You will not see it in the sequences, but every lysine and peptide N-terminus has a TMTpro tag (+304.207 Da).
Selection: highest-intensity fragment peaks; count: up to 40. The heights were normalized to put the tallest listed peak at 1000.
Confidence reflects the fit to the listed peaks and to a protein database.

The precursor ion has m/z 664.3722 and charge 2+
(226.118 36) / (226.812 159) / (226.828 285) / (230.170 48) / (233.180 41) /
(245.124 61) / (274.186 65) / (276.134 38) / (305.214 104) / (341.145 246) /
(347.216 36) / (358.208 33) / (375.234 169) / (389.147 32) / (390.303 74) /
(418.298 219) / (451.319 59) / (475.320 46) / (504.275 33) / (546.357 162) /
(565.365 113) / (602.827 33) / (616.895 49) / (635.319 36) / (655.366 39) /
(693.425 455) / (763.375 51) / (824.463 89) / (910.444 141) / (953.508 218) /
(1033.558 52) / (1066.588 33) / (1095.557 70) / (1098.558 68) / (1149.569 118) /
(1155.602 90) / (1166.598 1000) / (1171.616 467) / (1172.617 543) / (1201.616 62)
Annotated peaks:
mz,ion
375.234,y3 +LSR
504.275,y4 +E
635.319,y5 +M
763.375,y6 +Q
910.444,y7 +F
418.298,b1 +L
565.365,b2 +F
693.425,b3 +Q
824.463,b4 +M
953.508,b5 +E
1066.588,b6 +L
245.124,y2-NH3
358.208,y3-NH3
390.303,a1
655.366,p-H2O^2+
389.147,internal-QME
305.214,intact tag
Candidates, best first:
1. LFQMELSR: firm, 99%
Mods: only the fixed ones
Elemental formula: C53[13C]7H99N13[15N]2O16S
Calculated monoisotopic mass: 1326.7290 Da
Bond coverage: 6 of 7
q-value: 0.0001
Protein match: Penicillin G acylase (Bd2313, Q6MKS0)
Location: 54-61
Species: Bdellovibrio bacteriovorus
Observed mass: 1326.730 Da

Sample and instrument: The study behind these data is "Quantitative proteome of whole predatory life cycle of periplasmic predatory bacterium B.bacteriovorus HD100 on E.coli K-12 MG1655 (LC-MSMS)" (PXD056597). Source organism: Bdellovibrio bacteriovorus HD100. The sample: strain: HD100 and K-12 MG1655; material: cell pellet; genotype: wild type; medium: Ca/HEPES buffer. Digestion protease: trypsin. MS/MS acquired on Orbitrap Fusion Lumos.